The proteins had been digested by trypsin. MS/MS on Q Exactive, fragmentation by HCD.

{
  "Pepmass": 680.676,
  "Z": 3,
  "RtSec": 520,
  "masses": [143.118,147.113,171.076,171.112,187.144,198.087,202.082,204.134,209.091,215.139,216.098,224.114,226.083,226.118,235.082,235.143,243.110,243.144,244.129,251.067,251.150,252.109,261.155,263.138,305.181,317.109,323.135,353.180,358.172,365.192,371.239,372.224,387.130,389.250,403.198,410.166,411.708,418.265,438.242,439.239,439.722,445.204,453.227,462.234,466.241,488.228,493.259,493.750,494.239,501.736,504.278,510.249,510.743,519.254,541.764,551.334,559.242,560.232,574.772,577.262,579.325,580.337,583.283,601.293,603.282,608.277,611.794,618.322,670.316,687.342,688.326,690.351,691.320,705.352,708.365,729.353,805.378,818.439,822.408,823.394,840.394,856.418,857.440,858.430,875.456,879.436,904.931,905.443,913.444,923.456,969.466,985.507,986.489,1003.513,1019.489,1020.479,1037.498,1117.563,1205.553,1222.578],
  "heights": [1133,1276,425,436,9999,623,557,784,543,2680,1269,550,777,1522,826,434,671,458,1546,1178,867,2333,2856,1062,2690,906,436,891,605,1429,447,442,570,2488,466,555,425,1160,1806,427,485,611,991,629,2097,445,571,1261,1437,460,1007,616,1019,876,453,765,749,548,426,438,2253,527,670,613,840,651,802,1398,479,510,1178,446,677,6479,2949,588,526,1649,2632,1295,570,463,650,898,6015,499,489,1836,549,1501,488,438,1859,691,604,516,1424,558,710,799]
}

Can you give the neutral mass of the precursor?
2039.006 Da = 3 × (m/z − 1.00728).

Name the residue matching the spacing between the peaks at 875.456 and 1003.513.
The gap amounts to 128.057; the matching residue is glutamine (Q) at residue mass 128.059.

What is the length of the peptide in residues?
The peptide has 18 residues.

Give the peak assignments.
147.113 (y1+) | 261.155 (y2+) | 389.250 (y3+) | 504.278 (y4+) | 618.322 (y5+) | 705.352 (y6+) | 353.180 (y6++) | 818.439 (y7+) | 875.456 (y8+) | 1003.513 (y9+) | 1117.563 (y10+) | 856.418 (y15++) | 913.444 (y16++) | 215.139 (b2+) | 466.241 (b4+) | 579.325 (b5+) | 708.365 (b6+) | 822.408 (b7+) | 411.708 (b7++) | 923.456 (b8+) | 462.234 (b8++) | 1037.498 (b9+) | 519.254 (b9++) | 583.283 (b10++) | 1222.578 (b11+) | 611.794 (b11++) | 243.144 (y2-H2O+) | 244.129 (y2-NH3+) | 371.239 (y3-H2O+) | 372.224 (y3-NH3+) | 601.293 (y5-NH3+) | 687.342 (y6-H2O+) | 688.326 (y6-NH3+) | 857.440 (y8-H2O+) | 858.430 (y8-NH3+) | 985.507 (y9-H2O+) | 986.489 (y9-NH3+) | 493.259 (y9-H2O++) | 493.750 (y9-NH3++) | 904.931 (y16-NH3++) | 690.351 (b6-H2O+) | 805.378 (b7-NH3+) | 403.198 (b7-NH3++) | 905.443 (b8-H2O+) | 453.227 (b8-H2O++) | 1019.489 (b9-H2O+) | 1020.479 (b9-NH3+) | 510.249 (b9-H2O++) | 510.743 (b9-NH3++) | 574.772 (b10-NH3++) | 1205.553 (b11-NH3+) | 603.282 (b11-NH3++) | 187.144 (a2+) | 438.242 (a4+) | 143.118 (internal GL-CO) | 171.112 (internal GL) | 198.087 (internal NT-H2O) | 202.082 (internal SN) | 216.098 (internal NT) | 224.114 (internal NH-CO) | 243.110 (internal NQ) | 251.150 (internal HL) | 252.109 (internal NH) | 317.109 (internal SND) | 358.172 (internal NDK) | 365.192 (internal INH) | 445.204 (internal SNDK) | 494.239 (internal NHLE)

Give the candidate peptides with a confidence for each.
TINHLENTNQGLSNDKNK (prob. 99%)

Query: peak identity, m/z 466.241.
At m/z 466.241 the ion is b4+, which denotes the first 4 residues (TINH), charge 1+.